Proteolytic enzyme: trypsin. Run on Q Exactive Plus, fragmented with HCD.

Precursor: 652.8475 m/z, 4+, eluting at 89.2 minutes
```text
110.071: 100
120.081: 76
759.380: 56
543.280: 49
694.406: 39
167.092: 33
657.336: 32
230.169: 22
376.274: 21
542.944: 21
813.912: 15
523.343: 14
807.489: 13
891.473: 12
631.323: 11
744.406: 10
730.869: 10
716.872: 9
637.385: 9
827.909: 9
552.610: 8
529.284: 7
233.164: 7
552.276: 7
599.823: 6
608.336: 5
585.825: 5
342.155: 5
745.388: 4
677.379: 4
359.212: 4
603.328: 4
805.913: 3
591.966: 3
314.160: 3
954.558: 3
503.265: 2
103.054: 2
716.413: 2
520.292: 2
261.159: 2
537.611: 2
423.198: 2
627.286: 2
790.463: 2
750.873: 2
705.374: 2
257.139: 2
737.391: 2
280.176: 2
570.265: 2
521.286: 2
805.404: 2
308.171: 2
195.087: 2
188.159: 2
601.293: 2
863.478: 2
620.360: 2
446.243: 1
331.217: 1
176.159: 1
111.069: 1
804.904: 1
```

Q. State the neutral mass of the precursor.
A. Result 2607.361 Da; calc: (m/z − 1.00728) × 4.

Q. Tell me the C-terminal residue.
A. K, lysine.

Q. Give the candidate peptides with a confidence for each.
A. {"[+229.1629]-ESGQLFH[+57.0215]IDFGHFLGNFK[+229.1629]": "90%"}

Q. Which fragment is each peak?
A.
y1 376.274
y2 523.343
y3 637.385
y4 694.406
y5 807.489
y6 954.558
b1 359.212
b2 446.243
b3 503.265
b4 631.323
b5 744.406
b6 891.473
b7++ 543.280
b8++ 599.823
b9++ 657.336
b10++ 730.869
b11++ 759.380
b12++ 827.909
b12+++ 552.276
b13+++ 601.293
y3-NH3 620.360
y4-NH3 677.379
y5-NH3 790.463
b11-NH3++ 750.873
a1 331.217
a4 603.328
a5 716.413
a6 863.478
internal-GH-CO 167.092
internal-GH 195.087
internal-LF-CO 233.164
internal-LF 261.159
internal-H[+57.0215]I-CO 280.176
internal-H[+57.0215]I 308.171
internal-FH[+57.0215]-CO 314.160
internal-FH[+57.0215] 342.155
internal-H[+57.0215]ID 423.198
internal-FH[+57.0215]ID 570.265
imm. H 110.071
imm. F 120.081
cleaved tag 230.169
b12+++ 13C 552.610

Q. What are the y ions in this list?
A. y1, y2, y3, y4, y5 and y6.

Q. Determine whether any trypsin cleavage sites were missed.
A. Missed sites: 0.

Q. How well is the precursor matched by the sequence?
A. The m/z calculates to 652.8483, so the error is -1.2 ppm.